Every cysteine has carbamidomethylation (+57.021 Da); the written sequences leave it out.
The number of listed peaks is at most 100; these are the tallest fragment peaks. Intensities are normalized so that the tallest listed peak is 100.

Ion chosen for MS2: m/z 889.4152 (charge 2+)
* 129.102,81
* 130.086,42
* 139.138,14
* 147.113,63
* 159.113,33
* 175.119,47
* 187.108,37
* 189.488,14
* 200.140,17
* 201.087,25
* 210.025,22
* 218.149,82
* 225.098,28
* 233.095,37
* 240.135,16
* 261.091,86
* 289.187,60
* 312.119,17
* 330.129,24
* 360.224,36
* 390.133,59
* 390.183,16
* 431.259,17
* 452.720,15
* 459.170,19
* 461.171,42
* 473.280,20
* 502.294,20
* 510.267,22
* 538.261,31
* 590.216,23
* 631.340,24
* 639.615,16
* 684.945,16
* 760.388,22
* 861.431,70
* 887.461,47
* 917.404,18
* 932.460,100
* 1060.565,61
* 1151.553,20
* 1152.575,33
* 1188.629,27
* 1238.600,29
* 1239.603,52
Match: MEEAEQKATEEAAAAAK
How sure: 0.99
Modified residues: none
Molecular formula: C72H120N20O30S
Precursor mass error: -2.3 ppm
Protein's organism: Leishmania tarentolae
Measured neutral mass: 1776.816 Da
Annotated peaks: 129.102 [y1-H2O], 130.086 [y1-NH3], 147.113 [y1], 200.140 [y2-H2O], 201.087 [internal EA], 218.149 [y2], 233.095 [a2], 261.091 [b2], 289.187 [y3], 312.119 [internal EEA-H2O], 330.129 [internal EEA], 360.224 [y4], 390.133 [b3], 431.259 [y5], 459.170 [internal EEAE], 461.171 [b4], 502.294 [y6], 590.216 [b5], 631.340 [y7], 760.388 [y8], 861.431 [y9], 917.404 [b8], 932.460 [y10], 1060.565 [y11], 1188.629 [y12]
Looks chimeric with: SVVDHSYTPTSEGLQR/2 at m/z 888.43, with 175.119 [y1], 187.108 [b2], 473.280 [y4], 538.261 [b5], 887.461 [y8], 1238.600 [y11]

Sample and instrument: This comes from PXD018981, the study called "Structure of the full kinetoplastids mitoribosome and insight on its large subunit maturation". Species listed for the study: Leishmania tarentolae and Trypanosoma cruzi cruzi. Proteins precipitated in cold ammonium acetate/methanol, digested with trypsin, analysed by nanoLC-MS/MS on a Q Exactive Plus with EASY-nanoLC 1000, label-free. Proteolysis: trypsin. Which fragmentation method? HCD.